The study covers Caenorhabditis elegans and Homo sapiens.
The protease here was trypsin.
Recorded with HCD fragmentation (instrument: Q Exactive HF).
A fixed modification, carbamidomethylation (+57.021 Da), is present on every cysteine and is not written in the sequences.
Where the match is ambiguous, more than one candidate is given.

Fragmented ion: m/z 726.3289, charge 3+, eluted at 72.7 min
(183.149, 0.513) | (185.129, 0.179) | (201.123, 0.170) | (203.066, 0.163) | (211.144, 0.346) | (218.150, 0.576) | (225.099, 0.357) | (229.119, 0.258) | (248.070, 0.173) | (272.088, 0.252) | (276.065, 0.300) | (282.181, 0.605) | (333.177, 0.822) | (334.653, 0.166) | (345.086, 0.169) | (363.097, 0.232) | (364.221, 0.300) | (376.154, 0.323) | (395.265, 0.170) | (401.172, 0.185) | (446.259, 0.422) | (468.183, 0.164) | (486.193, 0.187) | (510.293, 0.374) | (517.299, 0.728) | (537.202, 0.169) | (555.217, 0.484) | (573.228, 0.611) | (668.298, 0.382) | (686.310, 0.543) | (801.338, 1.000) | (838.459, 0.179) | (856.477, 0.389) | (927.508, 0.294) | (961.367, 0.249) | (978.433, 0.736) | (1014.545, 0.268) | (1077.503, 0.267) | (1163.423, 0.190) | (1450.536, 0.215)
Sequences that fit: {"HSSSSSLDCSDSAEPIAIDAK": "firm"}
Mods: only the fixed ones; Elemental formula: C87H141N25O38S; Calculated mass: 2175.9590 Da; Error: +2.7 ppm; Matched intensity: 88%; Bond coverage: 14 of 20; Stretches of unproven order: H1-S2, S10-D11, P15-I16, A20-K21
Peak annotations: 183.149 -> int PI-CO | 185.129 -> int IA | 201.123 -> y2-NH3+ | 203.066 -> int SD | 211.144 -> int PI | 218.150 -> y2+ | 225.099 -> b2+ | 229.119 -> int LD | 248.070 -> int CS | 276.065 -> int DC | 282.181 -> int PIA | 333.177 -> y3+ | 334.653 -> b7-H2O++ | 345.086 -> int DCS-H2O | 363.097 -> int DCS | 364.221 -> y7++ | 395.265 -> int PIAI | 401.172 -> b8++ | 446.259 -> y4+ | 468.183 -> b5-H2O+ | 486.193 -> b5+ | 510.293 -> int PIAID | 517.299 -> y5+ | 555.217 -> b6-H2O+ | 573.228 -> b6+ | 668.298 -> b7-H2O+ | 686.310 -> b7+ | 801.338 -> b8+ | 838.459 -> y8-H2O+ | 856.477 -> y8+ | 927.508 -> y9+ | 961.367 -> b9+ | 1014.545 -> y10+ | 1163.423 -> b11+ | 1450.536 -> b14+